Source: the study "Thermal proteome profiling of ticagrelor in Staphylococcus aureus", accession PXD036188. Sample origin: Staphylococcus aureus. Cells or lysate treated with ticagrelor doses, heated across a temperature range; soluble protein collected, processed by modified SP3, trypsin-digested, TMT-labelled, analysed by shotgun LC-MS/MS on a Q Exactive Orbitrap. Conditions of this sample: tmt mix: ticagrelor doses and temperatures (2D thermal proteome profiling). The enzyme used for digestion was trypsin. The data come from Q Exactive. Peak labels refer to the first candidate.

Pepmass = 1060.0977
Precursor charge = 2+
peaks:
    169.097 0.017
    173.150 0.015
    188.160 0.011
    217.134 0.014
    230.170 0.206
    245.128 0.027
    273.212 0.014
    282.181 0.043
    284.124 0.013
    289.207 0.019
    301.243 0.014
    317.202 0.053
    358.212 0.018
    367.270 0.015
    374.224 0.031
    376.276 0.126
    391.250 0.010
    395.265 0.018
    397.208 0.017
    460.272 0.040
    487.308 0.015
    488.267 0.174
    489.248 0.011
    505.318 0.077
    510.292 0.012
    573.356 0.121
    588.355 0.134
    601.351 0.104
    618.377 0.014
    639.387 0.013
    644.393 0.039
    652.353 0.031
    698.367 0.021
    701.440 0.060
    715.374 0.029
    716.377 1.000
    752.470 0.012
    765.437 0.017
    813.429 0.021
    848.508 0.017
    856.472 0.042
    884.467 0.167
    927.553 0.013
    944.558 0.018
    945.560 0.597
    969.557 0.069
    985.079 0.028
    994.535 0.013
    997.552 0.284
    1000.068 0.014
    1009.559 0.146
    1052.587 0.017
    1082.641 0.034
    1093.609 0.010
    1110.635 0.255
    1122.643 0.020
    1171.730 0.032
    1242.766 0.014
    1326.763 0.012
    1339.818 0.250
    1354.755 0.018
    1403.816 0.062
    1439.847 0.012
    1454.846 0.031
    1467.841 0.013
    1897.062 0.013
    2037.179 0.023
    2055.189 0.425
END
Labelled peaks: [(169.097, "int(PA)"), (217.134, "int(PF-CO)"), (230.170, "cleaved tag"), (245.128, "int(PF)"), (282.181, "int(PAL)"), (284.124, "int(DPA)"), (289.207, "a1"), (317.202, "b1"), (358.212, "int(IPF)"), (374.224, "b2"), (376.276, "y1"), (395.265, "int(PALI)"), (397.208, "int(IDPA)"), (460.272, "a3"), (487.308, "y2-H2O"), (488.267, "b3"), (505.318, "y2"), (573.356, "a4"), (588.355, "y3-CH4SO"), (601.351, "b4"), (639.387, "int(PALIPF)"), (652.353, "y3"), (698.367, "b5-H2O"), (701.440, "y4-CH4SO"), (716.377, "b5"), (765.437, "y4"), (813.429, "b6"), (848.508, "y5-CH4SO"), (856.472, "a7"), (884.467, "b7"), (945.560, "y6-CH4SO"), (969.557, "a8"), (997.552, "b8"), (1009.559, "y6"), (1082.641, "a9"), (1093.609, "b9-NH3"), (1110.635, "b9"), (1122.643, "y7"), (1171.730, "y8-CH4SO"), (1242.766, "y9-CH4SO"), (1326.763, "a11"), (1339.818, "y10-CH4SO"), (1354.755, "b11"), (1403.816, "y10"), (1439.847, "a12"), (1454.846, "y11-CH4SO"), (1467.841, "b12")]
Peptide: (tmt)-SGNIDPALIPFIM(ox)EK(tmt) (confidence 0.85); alternatively (tmt)-SGNLDPALIPFIM(ox)EK(tmt) (confidence 0.15)
These differ only by I and L, which have the same mass.
Modified residues: a TMT 6/10/11-plex tag on the N-terminus, oxidation on M13 and a TMT 6/10/11-plex tag on K15; Calculated mass: 2118.1801 Da; Backbone bonds with an ion: 13 of 14; Order not shown by the fragments: P10-F11